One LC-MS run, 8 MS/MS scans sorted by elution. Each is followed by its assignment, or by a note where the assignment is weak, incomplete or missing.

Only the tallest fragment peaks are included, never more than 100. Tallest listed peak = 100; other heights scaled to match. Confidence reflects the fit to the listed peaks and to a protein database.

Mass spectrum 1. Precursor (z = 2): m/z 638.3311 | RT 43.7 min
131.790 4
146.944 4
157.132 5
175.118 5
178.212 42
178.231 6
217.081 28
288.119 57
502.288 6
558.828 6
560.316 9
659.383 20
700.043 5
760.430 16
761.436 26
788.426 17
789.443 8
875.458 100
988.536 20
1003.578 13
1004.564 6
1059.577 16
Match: TDAISEEK(+114.04)LR
How sure: 99%
Matched peaks:
y6	875.458
b3	288.119
b2	217.081
y7	988.536
y4	659.383
y5	788.426
y8	1059.577
y1	175.118

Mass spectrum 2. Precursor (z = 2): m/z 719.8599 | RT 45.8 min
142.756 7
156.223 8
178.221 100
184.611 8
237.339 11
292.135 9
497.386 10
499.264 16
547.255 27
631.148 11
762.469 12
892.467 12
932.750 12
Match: K(+114.04)QQPPAQPGTC(+57.02)I
How sure: 90%
Matched peaks:
y5	547.255
b3	499.264
b7	892.467
y2	292.135

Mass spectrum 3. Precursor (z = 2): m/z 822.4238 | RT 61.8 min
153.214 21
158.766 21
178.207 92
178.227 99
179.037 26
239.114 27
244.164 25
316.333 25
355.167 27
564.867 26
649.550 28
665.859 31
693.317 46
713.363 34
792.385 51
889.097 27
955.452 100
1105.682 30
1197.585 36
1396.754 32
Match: ISVFK(+114.04)YVSGSSAER
How sure: 90%
Matched peaks:
y9	955.452
y8	792.385
y7	693.317
y10	1197.585
y12-H2O++	713.363

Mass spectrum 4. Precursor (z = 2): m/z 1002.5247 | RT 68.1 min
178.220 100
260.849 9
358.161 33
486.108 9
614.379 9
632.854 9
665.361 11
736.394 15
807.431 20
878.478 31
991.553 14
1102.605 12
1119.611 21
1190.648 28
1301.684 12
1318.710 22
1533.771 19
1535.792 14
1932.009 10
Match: IEDLSQQAQLAAAEK(+114.04)FK
How sure: 99%
Matched peaks:
b3	358.161
y7	878.478
y10	1190.648
y11	1318.710
y9	1119.611
y6	807.431
y5	736.394
y8	991.553
y11-NH3	1301.684
y4	665.361

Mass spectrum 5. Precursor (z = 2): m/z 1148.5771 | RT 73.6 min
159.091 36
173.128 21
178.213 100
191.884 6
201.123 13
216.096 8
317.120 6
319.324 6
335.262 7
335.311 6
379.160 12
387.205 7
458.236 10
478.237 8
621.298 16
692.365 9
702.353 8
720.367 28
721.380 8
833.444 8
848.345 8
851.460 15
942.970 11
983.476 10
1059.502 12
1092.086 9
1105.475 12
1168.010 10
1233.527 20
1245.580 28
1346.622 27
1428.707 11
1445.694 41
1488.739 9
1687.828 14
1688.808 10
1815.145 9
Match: TVWSSGDDKEQLVK(+114.04)NTYVL
How sure: 90%
Matched peaks:
b13	1445.694
imm(W)	159.091
b12	1346.622
a2	173.128
b11	1233.527
int K(+114.04)NTY	621.298
y6	851.460
b14	1687.828
b2	201.123
int NTY	379.160
b10	1105.475
b16-H2O++	942.970
int K(+114.04)NT	458.236
b8	848.345
y6-H2O	833.444
int NT	216.096
b3	387.205

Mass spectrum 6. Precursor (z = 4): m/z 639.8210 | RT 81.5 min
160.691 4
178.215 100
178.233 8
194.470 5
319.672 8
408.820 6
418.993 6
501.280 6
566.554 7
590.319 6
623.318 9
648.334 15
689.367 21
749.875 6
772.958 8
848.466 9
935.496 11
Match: K(+114.04)GLEFPM(+15.99)TDLDMLSPIHTPQR
How sure: 75%
Close rivals: K(+114.04)GLEFPMTDLDM(+15.99)LSPIHTPQR (confidence 15%)
Positional isomers that this scan does not fully resolve.
Matched peaks for the leading candidate:
b5	689.367
y8	935.496
y7	848.466
y16+++	623.318
y5++	319.672
y10++	590.319
y4	501.280

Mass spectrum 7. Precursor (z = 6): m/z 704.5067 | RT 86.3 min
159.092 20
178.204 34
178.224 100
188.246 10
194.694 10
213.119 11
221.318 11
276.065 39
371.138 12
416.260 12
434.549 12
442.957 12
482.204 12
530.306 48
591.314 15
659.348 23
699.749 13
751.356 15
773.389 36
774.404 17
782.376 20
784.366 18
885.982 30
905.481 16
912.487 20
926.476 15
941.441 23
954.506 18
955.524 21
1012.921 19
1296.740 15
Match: DC(+57.02)WSTC(+57.02)TLSHDIHTPVNMQVLK(+114.04)SHGLFGLNENQLR
How sure: 60%
Close rivals: something else (confidence 40%)
Matched peaks:
y4	530.306
b2	276.065
y6	773.389
y5	659.348
imm(W)	159.092
b17++	1012.921
y8-NH3	926.476
y3	416.260

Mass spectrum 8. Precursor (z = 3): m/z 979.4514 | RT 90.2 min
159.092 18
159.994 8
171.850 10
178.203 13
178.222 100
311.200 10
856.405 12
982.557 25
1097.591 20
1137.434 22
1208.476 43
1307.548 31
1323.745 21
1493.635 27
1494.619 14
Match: IK(+114.04)C(+57.02)WNGVATWLWVANDENC(+57.02)GIC(+57.02)R
How sure: 60%
Close rivals: something else (confidence 40%)
Matched peaks:
y10	1208.476
y11	1307.548
y12	1493.635
y9	1137.434
imm(W)	159.092

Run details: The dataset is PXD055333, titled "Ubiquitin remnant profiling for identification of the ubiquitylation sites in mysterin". The sample was sourced from Homo sapiens. Sample details: strain: HEK293T; material: cells; extract: K-ε-GG ubiquitin remnant peptide enrichment. Proteins were proteolysed with trypsin. Instrument = Orbitrap Fusion Lumos; fragmentation = HCD.